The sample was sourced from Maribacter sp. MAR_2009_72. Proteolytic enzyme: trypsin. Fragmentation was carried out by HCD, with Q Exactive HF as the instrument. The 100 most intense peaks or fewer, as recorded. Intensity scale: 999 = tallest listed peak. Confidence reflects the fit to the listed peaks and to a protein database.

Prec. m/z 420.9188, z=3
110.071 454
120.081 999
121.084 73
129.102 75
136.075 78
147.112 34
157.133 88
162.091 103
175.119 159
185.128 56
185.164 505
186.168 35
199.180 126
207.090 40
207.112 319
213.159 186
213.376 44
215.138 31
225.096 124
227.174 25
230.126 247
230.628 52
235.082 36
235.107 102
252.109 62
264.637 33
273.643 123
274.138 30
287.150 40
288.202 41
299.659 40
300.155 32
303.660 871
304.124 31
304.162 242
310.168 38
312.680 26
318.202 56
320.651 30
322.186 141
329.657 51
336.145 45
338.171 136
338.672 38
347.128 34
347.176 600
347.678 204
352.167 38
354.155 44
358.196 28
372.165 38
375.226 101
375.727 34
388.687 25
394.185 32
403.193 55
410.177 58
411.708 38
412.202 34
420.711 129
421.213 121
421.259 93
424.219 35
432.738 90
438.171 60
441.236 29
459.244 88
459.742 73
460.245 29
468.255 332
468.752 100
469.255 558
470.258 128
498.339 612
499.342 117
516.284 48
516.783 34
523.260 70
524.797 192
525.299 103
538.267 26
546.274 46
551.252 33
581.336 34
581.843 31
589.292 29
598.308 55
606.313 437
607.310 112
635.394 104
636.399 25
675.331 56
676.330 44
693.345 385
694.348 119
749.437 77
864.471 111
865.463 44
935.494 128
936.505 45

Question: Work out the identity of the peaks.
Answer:
imm. H 110.071
y1 175.119
a2 185.164
a2 13C 186.168
b2 213.159
y2 288.202
internal IAD 300.155
y5++ 318.202
y6++ 375.226
y6++ 13C 375.727
y7-NH3++ 424.219
y7++ 432.738
internal ADNH 438.171
y8-H2O++ 459.244
y8-H2O++ 13C 459.742
y8-H2O++ 13C2 460.245
y8++ 468.255
y8++ 13C 468.752
y4 498.339
y4 13C 499.342
y9-NH3++ 516.284
y9-NH3++ 13C 516.783
y9++ 524.797
y9++ 13C 525.299
y10++ 581.336
y10++ 13C 581.843
y5 635.394
y5 13C 636.399
y6 749.437
y7 864.471
y8 935.494
y8 13C 936.505

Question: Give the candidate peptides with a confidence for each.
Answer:
* VLIADNHPIIR (99%)

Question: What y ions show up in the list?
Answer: y1, y2, y4, y5, y6, y7, y8, y9 and y10.

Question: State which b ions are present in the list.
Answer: b2.